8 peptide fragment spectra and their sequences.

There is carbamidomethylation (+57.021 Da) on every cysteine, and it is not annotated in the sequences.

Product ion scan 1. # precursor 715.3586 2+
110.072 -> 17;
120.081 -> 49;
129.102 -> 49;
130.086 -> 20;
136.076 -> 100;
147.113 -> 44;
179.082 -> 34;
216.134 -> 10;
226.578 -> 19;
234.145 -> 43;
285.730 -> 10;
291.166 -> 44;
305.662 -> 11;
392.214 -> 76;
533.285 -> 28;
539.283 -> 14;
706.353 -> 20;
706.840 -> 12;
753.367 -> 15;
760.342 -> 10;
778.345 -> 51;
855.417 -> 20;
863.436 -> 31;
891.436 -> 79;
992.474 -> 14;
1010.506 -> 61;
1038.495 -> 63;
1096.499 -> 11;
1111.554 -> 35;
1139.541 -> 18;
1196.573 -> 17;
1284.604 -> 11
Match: RQYENSIFTGSK [0.99]
Formula: C62H96N18O21 | Share of listed intensity explained: 82%
Fragment annotation:
m/z 120.081: imm. F
m/z 129.102: y1-H2O
m/z 130.086: y1-NH3
m/z 136.076: imm. Y
m/z 147.113: y1
m/z 216.134: y2-H2O
m/z 234.145: y2
m/z 291.166: y3
m/z 392.214: y4
m/z 539.283: y5
m/z 706.353: p-H2O^2
m/z 706.840: p-NH3^2
m/z 760.342: b6-H2O
m/z 778.345: b6
m/z 863.436: a7
m/z 891.436: b7
m/z 1010.506: a8
m/z 1038.495: b8
m/z 1111.554: a9
m/z 1139.541: b9
m/z 1196.573: b10

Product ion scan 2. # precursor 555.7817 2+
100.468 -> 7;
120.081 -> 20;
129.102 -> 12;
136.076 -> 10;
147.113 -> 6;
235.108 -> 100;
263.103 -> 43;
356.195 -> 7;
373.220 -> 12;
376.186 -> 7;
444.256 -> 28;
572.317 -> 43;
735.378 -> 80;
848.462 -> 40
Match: DFLYQAPTR [0.99]
Formula: C51H75N13O15 | Share of listed intensity explained: 94%
Fragment annotation:
m/z 120.081: imm. F
m/z 136.076: imm. Y
m/z 235.108: a2
m/z 263.103: b2
m/z 356.195: y3-NH3
m/z 373.220: y3
m/z 376.186: b3
m/z 444.256: y4
m/z 572.317: y5
m/z 735.378: y6
m/z 848.462: y7

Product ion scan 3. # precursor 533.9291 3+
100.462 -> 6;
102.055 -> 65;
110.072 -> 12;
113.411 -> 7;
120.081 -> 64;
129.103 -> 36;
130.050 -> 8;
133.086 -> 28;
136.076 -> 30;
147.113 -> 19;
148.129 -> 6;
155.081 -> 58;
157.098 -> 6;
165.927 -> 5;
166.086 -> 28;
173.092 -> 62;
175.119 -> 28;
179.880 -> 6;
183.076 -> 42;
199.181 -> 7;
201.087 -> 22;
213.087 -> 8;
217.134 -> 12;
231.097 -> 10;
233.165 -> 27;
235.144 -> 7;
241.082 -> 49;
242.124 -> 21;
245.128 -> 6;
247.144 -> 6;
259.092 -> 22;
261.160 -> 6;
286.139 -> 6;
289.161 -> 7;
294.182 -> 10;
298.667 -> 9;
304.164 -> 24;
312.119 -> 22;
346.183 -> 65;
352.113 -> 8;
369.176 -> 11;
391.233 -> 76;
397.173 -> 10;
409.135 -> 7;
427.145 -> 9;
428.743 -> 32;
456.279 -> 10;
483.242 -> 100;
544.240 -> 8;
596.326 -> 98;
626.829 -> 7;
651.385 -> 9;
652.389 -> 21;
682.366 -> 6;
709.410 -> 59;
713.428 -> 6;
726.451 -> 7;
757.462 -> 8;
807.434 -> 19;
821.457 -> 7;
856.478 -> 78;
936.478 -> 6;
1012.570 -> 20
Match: EAEEEGVFILHGNR [0.99]
Formula: C69H106N20O24 | Share of listed intensity explained: 68%
Fragment annotation:
m/z 102.055: a1
m/z 110.072: imm. H
m/z 120.081: imm. F
m/z 129.103: int GV-CO
m/z 157.098: int GV
m/z 173.092: a2
m/z 175.119: y1
m/z 183.076: b2-H2O
m/z 201.087: b2
m/z 231.097: int EE-CO
m/z 233.165: int FI-CO
m/z 241.082: int EE-H2O
m/z 242.124: y4^2
m/z 247.144: int VF
m/z 259.092: int EE
m/z 261.160: int FI
m/z 286.139: int EGV
m/z 289.161: y2
m/z 298.667: y5^2
m/z 304.164: int GVF
m/z 312.119: b3-H2O
m/z 346.183: y3
m/z 428.743: y7^2
m/z 483.242: y4
m/z 596.326: y5
m/z 626.829: y11-H2O^2
m/z 709.410: y6
m/z 856.478: y7
m/z 1012.570: y9

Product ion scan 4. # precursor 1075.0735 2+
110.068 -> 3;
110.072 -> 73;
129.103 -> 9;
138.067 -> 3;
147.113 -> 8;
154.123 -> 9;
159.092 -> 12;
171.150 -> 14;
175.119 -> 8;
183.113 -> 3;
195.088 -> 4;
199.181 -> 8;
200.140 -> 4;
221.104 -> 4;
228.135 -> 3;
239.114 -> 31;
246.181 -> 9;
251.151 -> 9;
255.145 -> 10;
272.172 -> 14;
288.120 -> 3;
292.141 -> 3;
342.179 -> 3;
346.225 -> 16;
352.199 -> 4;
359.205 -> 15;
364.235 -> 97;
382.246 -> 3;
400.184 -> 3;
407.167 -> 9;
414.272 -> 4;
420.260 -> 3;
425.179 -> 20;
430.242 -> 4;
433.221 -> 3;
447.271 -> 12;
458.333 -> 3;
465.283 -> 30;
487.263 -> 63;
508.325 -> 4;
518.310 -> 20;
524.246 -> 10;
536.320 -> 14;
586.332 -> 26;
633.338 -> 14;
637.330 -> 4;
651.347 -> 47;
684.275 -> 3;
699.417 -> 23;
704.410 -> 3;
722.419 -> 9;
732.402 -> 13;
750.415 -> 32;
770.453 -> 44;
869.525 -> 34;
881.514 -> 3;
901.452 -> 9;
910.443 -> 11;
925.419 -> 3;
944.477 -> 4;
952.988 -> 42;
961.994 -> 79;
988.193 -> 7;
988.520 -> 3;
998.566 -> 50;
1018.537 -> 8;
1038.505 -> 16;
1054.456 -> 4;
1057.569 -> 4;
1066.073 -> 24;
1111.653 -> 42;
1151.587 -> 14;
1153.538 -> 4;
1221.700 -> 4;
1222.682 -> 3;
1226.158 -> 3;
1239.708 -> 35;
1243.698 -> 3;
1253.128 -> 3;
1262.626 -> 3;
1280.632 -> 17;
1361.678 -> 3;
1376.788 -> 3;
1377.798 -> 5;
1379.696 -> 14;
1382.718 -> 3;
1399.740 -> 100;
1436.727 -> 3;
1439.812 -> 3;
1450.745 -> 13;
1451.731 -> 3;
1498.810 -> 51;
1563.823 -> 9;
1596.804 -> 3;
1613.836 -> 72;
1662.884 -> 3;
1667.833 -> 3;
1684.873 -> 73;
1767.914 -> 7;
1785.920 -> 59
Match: LLHTADVCQLEVALVGASPR [0.99]
Formula: C93H157N27O29S | Share of listed intensity explained: 88%
Fragment annotation:
m/z 110.072: imm. H
m/z 175.119: y1
m/z 199.181: a2
m/z 221.104: int HT-H2O
m/z 228.135: int VGA
m/z 239.114: int HT
m/z 251.151: int LH
m/z 255.145: y2-NH3
m/z 272.172: y2
m/z 288.120: int TAD
m/z 342.179: y3-NH3
m/z 346.225: b3-H2O
m/z 352.199: int LHT
m/z 359.205: y3
m/z 364.235: b3
m/z 425.179: int HTAD
m/z 430.242: y4
m/z 447.271: b4-H2O
m/z 465.283: b4
m/z 487.263: y5
m/z 508.325: a5
m/z 518.310: b5-H2O
m/z 536.320: b5
m/z 586.332: y6
m/z 633.338: b6-H2O
m/z 651.347: b6
m/z 699.417: y7
m/z 722.419: a7
m/z 732.402: b7-H2O
m/z 750.415: b7
m/z 770.453: y8
m/z 869.525: y9
m/z 910.443: b8
m/z 952.988: y18-H2O^2
m/z 961.994: y18^2
m/z 998.566: y10
m/z 1018.537: y19^2
m/z 1038.505: b9
m/z 1066.073: p-H2O^2
m/z 1111.653: y11
m/z 1151.587: b10
m/z 1221.700: y12-H2O
m/z 1222.682: y12-NH3
m/z 1239.708: y12
m/z 1262.626: b11-H2O
m/z 1280.632: b11
m/z 1379.696: b12
m/z 1382.718: y13-NH3
m/z 1399.740: y13
m/z 1450.745: b13
m/z 1498.810: y14
m/z 1563.823: b14
m/z 1596.804: y15-NH3
m/z 1613.836: y15
m/z 1662.884: b15
m/z 1667.833: y16-NH3
m/z 1684.873: y16
m/z 1767.914: y17-H2O
m/z 1785.920: y17

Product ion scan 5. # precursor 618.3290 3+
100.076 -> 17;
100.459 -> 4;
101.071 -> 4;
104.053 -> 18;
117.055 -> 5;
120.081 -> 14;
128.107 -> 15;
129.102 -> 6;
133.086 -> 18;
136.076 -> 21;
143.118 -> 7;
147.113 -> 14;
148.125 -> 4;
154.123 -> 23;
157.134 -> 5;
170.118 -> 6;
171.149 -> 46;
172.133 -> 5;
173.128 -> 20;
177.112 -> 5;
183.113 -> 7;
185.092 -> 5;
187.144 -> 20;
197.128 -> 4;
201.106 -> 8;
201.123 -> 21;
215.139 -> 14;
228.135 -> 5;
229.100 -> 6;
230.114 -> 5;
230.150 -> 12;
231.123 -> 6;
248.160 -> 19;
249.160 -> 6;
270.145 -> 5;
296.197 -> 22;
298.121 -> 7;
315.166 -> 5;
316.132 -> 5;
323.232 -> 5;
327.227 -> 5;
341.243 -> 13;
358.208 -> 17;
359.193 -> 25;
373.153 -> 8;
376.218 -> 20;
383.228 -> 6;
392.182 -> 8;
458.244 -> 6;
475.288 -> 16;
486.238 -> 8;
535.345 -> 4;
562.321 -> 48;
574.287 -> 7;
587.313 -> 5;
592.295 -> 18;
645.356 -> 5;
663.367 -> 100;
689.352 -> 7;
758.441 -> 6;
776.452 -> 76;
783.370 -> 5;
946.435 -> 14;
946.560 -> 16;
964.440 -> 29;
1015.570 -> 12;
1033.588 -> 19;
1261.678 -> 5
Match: VTLYDPMSGILTSVQTK [0.99]
Formula: C82H137N19O27S | Share of listed intensity explained: 74%
Fragment annotation:
m/z 101.071: imm. Q
m/z 104.053: imm. M
m/z 129.102: y1-H2O
m/z 136.076: imm. Y
m/z 147.113: y1
m/z 173.128: a2
m/z 183.113: b2-H2O
m/z 187.144: int TL-CO
m/z 197.128: int TL-H2O
m/z 201.106: int PM-CO
m/z 201.123: b2
m/z 215.139: int TL
m/z 228.135: int VQ
m/z 229.100: int PM
m/z 230.114: int QT
m/z 230.150: y2-H2O
m/z 248.160: y2
m/z 296.197: b3-H2O
m/z 298.121: int PMS-H2O
m/z 315.166: int SVQ
m/z 316.132: int PMS
m/z 358.208: y3-H2O
m/z 359.193: y3-NH3
m/z 373.153: int PMSG
m/z 376.218: y3
m/z 392.182: int LYD
m/z 475.288: y4
m/z 486.238: int PMSGI
m/z 562.321: y5
m/z 574.287: b5-H2O
m/z 592.295: b5
m/z 645.356: y6-H2O
m/z 663.367: y6
m/z 689.352: b6
m/z 758.441: y7-H2O
m/z 776.452: y7
m/z 946.435: b9-H2O
m/z 946.560: y9
m/z 964.440: b9
m/z 1015.570: y10-H2O
m/z 1033.588: y10
m/z 1261.678: y12

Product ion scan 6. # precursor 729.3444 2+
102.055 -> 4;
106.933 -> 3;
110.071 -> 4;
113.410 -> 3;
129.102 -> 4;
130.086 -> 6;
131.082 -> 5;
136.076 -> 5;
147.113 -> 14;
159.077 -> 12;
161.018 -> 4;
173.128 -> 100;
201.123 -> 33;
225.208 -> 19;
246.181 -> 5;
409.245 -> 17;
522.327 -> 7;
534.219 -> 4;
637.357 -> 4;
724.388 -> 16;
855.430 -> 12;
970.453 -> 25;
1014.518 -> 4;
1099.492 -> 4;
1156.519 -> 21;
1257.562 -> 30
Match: SITGEDMSDIYVK [0.99]
Formula: C62H100N14O24S | Share of listed intensity explained: 89%
Fragment annotation:
m/z 102.055: imm. E
m/z 129.102: y1-H2O
m/z 130.086: y1-NH3
m/z 131.082: int TG-CO
m/z 136.076: imm. Y
m/z 147.113: y1
m/z 159.077: int TG
m/z 173.128: a2
m/z 201.123: b2
m/z 246.181: y2
m/z 409.245: y3
m/z 522.327: y4
m/z 637.357: y5
m/z 724.388: y6
m/z 855.430: y7
m/z 970.453: y8
m/z 1099.492: y9
m/z 1156.519: y10
m/z 1257.562: y11

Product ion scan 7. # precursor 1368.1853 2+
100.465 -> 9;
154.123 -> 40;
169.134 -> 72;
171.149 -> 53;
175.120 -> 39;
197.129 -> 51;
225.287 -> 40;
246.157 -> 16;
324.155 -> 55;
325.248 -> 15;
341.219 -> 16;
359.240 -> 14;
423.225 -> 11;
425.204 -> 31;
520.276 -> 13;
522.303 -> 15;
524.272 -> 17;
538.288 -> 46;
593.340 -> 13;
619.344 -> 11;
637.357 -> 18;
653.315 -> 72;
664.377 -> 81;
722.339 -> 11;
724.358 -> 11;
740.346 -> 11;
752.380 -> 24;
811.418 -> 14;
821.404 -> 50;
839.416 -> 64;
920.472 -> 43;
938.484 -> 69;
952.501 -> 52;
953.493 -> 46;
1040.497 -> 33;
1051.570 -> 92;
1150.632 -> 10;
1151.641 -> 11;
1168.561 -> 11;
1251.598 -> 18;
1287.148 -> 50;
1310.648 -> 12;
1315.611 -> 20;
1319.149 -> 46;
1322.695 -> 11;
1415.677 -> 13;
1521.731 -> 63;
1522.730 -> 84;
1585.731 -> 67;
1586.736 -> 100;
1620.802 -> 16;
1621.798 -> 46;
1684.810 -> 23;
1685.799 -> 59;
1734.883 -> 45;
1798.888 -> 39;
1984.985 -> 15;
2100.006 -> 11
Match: VPPETIDSVIVGNVM(ox)QSSSDAAYLAR [0.99]
Formula: C117H191N31O42S | Share of listed intensity explained: 67%
Fragment annotation:
m/z 169.134: a2
m/z 175.120: y1
m/z 197.129: b2
m/z 246.157: y2
m/z 324.155: int PPE
m/z 359.240: y3
m/z 423.225: b4
m/z 425.204: int PPET
m/z 522.303: y4
m/z 524.272: b5
m/z 538.288: int PPETI
m/z 593.340: y5
m/z 619.344: b6-H2O
m/z 637.357: b6
m/z 653.315: int PPETID
m/z 664.377: y6
m/z 752.380: b7
m/z 811.418: a8
m/z 821.404: b8-H2O
m/z 839.416: b8
m/z 920.472: b9-H2O
m/z 938.484: b9
m/z 1040.497: y10
m/z 1051.570: b10
m/z 1150.632: b11
m/z 1151.641: b11 isotope
m/z 1168.561: y11
m/z 1251.598: y12-CH4SO
m/z 1521.731: y15-CH4SO
m/z 1522.730: y15-CH4SO isotope
m/z 1585.731: y15
m/z 1586.736: y15 isotope
m/z 1620.802: y16-CH4SO
m/z 1684.810: y16

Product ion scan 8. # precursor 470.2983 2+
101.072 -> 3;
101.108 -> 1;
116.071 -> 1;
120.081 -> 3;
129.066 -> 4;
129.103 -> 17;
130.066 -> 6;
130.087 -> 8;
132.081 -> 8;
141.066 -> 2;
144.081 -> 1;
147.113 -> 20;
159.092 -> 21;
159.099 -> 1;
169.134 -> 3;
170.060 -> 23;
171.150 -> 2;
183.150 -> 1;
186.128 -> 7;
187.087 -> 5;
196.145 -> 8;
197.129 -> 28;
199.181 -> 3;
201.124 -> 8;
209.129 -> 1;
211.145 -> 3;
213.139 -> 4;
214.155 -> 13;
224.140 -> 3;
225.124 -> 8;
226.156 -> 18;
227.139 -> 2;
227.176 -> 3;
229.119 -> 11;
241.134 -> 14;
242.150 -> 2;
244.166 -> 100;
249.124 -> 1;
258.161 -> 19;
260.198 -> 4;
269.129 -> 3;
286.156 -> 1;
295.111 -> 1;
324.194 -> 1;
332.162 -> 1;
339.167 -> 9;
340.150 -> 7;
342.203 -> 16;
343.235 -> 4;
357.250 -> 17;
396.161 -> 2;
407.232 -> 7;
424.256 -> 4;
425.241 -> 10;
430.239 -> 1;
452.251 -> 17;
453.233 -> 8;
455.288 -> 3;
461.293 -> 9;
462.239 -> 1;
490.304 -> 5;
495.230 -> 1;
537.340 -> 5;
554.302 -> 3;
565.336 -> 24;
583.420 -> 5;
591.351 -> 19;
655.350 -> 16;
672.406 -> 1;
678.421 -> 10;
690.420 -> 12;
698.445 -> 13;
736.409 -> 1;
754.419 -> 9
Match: QLDLLLPK [0.99]
Formula: C44H78N10O12 | Share of listed intensity explained: 57%
Fragment annotation:
m/z 101.072: a1
m/z 101.108: imm. K
m/z 129.103: y1-H2O
m/z 130.087: y1-NH3
m/z 147.113: y1
m/z 183.150: int LP-CO
m/z 199.181: int LL-CO
m/z 201.124: int LD-CO
m/z 211.145: int LP
m/z 214.155: a2
m/z 224.140: b2-H2O
m/z 225.124: b2-NH3
m/z 226.156: y2-H2O
m/z 227.139: y2-NH3
m/z 227.176: int LL
m/z 229.119: int LD
m/z 242.150: b2
m/z 244.166: y2
m/z 339.167: b3-H2O
m/z 340.150: b3-NH3
m/z 342.203: int LDL
m/z 357.250: y3
m/z 452.251: b4-H2O
m/z 453.233: b4-NH3
m/z 455.288: int LDLL
m/z 461.293: p-H2O^2
m/z 565.336: b5-H2O
m/z 583.420: y5
m/z 678.421: b6-H2O
m/z 698.445: y6

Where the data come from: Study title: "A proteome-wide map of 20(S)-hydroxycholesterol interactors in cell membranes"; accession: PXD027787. Derived from Mus musculus. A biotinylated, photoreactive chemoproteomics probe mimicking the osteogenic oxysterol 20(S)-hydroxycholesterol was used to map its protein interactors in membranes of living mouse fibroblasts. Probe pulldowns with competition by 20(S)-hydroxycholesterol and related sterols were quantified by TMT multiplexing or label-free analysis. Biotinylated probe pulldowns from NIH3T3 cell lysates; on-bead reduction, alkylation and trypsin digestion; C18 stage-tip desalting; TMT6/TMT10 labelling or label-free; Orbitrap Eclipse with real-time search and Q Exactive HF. Experimental condition: strain: NIH3T3; material: cell lysate; extract: biotinylated 20(S)-hydroxycholesterol probe pulldown. enzyme=trypsin. Fragmentation was carried out by HCD.